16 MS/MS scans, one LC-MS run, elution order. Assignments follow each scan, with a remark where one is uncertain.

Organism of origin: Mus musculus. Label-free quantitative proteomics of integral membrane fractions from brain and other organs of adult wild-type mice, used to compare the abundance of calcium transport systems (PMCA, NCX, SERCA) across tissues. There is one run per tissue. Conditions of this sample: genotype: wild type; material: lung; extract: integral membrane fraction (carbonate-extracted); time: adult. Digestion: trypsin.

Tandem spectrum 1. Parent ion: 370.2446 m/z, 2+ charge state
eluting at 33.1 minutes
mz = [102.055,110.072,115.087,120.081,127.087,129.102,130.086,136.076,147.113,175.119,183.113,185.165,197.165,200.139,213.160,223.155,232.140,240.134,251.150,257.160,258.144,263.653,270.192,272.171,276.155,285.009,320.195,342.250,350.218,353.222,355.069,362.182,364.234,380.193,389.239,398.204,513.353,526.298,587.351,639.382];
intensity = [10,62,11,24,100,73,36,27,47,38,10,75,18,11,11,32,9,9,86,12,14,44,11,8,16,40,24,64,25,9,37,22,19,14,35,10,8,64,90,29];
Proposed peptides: none found
Measured neutral mass: 738.475 Da

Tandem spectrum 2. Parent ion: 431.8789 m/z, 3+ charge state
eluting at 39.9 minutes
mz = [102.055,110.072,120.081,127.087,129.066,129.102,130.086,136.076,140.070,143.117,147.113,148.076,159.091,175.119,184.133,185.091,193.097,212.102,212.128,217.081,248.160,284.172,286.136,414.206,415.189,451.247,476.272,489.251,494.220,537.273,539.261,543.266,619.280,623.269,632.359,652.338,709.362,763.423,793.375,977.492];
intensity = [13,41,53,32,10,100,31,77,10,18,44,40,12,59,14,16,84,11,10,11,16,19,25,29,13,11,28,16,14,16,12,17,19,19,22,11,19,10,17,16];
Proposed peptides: none found
Measured neutral mass: 1292.615 Da

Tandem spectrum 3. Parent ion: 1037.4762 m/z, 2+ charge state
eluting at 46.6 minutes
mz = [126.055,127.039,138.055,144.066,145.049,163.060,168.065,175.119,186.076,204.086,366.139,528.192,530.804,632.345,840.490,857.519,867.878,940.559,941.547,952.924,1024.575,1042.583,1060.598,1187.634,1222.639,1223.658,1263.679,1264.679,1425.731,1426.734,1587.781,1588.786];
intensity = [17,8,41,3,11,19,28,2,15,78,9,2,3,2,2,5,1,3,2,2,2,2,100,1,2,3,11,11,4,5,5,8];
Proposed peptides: unidentified
Measured neutral mass: 2072.938 Da

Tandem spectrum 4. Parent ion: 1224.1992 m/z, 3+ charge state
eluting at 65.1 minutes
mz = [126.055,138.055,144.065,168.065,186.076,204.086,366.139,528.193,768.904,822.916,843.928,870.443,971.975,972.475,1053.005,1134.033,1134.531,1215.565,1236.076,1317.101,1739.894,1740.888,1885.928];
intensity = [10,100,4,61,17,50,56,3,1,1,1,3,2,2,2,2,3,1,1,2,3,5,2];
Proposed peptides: none found
Measured neutral mass: 3669.576 Da

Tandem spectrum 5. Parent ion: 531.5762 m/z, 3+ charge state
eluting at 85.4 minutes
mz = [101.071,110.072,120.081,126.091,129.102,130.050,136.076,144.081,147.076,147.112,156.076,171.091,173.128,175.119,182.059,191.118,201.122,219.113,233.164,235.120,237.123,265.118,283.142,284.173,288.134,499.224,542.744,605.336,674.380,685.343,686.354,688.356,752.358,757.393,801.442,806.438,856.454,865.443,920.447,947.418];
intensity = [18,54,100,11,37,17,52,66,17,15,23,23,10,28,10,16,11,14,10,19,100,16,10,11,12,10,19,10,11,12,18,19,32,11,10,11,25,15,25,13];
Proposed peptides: no reliable match
Measured neutral mass: 1591.707 Da

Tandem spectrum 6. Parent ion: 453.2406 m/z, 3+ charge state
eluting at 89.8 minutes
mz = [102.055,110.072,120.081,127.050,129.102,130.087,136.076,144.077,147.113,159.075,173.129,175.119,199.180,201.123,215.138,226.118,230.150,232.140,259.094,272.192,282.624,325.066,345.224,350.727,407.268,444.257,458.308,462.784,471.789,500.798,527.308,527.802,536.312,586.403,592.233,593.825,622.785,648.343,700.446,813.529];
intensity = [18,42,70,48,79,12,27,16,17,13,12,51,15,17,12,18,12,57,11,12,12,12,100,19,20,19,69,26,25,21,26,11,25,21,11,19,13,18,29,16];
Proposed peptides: no reliable match
Measured neutral mass: 1356.700 Da

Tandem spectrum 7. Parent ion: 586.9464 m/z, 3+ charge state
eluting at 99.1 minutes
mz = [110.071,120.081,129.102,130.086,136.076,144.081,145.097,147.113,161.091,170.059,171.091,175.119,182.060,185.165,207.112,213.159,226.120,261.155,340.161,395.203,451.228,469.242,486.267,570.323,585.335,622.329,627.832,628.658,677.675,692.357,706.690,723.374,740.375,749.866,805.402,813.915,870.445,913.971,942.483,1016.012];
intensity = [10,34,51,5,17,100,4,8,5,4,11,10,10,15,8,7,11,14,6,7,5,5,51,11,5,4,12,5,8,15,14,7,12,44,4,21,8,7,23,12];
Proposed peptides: unassigned
Measured neutral mass: 1757.817 Da

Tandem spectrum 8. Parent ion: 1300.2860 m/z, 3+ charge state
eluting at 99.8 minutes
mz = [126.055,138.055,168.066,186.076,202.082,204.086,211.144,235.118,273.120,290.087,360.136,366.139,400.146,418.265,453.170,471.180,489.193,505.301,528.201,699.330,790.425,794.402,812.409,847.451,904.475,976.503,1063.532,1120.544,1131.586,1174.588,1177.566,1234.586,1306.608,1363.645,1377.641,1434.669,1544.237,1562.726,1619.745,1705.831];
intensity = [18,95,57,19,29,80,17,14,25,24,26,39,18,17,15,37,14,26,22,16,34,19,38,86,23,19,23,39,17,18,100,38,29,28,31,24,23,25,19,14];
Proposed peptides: no confident match
Measured neutral mass: 3897.836 Da

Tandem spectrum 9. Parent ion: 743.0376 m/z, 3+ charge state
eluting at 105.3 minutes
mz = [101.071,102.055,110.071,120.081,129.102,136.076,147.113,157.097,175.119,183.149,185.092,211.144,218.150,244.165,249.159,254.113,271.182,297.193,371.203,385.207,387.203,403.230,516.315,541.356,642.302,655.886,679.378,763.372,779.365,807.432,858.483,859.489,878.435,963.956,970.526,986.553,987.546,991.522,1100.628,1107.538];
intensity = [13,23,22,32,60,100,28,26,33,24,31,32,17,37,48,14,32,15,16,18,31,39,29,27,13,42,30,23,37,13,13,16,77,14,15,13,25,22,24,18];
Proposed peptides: none found
Measured neutral mass: 2226.091 Da

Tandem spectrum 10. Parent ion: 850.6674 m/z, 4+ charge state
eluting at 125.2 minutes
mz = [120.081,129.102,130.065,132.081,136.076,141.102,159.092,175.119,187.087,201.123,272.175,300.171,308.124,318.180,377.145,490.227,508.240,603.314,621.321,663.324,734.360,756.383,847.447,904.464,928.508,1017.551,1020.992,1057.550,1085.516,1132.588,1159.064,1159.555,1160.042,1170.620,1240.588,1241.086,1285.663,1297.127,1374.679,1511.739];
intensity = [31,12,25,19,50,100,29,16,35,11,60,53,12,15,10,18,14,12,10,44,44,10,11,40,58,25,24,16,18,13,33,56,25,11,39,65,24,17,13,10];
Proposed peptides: not identified
Measured neutral mass: 3398.640 Da

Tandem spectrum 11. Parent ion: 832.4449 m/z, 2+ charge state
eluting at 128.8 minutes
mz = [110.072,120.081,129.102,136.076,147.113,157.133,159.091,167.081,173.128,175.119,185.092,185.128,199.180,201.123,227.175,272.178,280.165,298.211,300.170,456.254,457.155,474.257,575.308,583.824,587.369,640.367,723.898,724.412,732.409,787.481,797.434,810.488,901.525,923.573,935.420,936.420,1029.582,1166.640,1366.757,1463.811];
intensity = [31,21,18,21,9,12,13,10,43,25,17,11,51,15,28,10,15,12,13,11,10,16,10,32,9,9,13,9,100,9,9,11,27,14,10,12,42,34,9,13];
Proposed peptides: none found
Measured neutral mass: 1662.875 Da

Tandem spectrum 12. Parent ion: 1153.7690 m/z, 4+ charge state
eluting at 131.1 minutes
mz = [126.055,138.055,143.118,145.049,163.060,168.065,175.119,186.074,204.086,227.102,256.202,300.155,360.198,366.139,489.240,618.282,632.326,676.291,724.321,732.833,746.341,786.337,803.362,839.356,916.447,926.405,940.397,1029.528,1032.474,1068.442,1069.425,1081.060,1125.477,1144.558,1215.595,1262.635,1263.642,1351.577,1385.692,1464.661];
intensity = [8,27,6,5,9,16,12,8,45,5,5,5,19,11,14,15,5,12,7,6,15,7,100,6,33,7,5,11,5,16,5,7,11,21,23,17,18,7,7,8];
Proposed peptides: no confident match
Measured neutral mass: 4611.047 Da

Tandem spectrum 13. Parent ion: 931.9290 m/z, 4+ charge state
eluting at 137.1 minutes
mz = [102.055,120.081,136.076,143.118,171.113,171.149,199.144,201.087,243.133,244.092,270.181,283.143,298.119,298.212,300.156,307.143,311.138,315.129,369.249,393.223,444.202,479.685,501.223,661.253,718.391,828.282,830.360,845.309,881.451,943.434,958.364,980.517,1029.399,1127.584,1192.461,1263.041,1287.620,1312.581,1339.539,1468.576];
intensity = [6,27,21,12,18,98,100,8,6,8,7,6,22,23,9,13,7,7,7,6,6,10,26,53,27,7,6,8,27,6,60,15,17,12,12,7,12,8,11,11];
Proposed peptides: no reliable match
Measured neutral mass: 3723.687 Da
Some peaks fit a peptide that may have been co-isolated: YFAGNLASGGAAGATSLC[Carbamidomethyl]FVYPLDFAR, charge 3, m/z 932.79; its peaks: 311.138 is b2, 393.223 is y3, 718.391 is y6, 881.451 is y7, 980.517 is y8, 1127.584 is y9, 1287.620 is y10

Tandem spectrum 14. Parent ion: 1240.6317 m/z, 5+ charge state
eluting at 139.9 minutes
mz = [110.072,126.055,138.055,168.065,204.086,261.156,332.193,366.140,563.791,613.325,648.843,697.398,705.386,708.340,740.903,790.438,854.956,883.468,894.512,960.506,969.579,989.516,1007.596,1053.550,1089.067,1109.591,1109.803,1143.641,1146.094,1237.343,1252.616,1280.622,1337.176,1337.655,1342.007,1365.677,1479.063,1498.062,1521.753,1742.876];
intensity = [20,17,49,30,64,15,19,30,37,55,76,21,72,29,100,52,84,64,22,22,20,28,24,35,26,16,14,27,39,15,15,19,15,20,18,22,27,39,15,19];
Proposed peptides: unknown
Measured neutral mass: 6198.122 Da

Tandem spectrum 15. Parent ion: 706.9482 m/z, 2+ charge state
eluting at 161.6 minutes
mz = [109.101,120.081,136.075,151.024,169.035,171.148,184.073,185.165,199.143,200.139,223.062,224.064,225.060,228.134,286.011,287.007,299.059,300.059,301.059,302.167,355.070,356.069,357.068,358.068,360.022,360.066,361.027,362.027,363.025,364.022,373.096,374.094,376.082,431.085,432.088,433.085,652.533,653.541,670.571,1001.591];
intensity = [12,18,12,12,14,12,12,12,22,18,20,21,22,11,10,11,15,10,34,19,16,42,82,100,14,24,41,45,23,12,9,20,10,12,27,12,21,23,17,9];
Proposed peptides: not identified
Measured neutral mass: 1411.882 Da

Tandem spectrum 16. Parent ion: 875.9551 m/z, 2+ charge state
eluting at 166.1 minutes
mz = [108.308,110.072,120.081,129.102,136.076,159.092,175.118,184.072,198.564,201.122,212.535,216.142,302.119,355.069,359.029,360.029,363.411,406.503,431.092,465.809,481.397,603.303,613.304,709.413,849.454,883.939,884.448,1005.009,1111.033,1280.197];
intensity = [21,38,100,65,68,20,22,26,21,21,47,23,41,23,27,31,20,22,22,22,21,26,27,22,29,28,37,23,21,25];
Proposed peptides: unassigned
Measured neutral mass: 1749.896 Da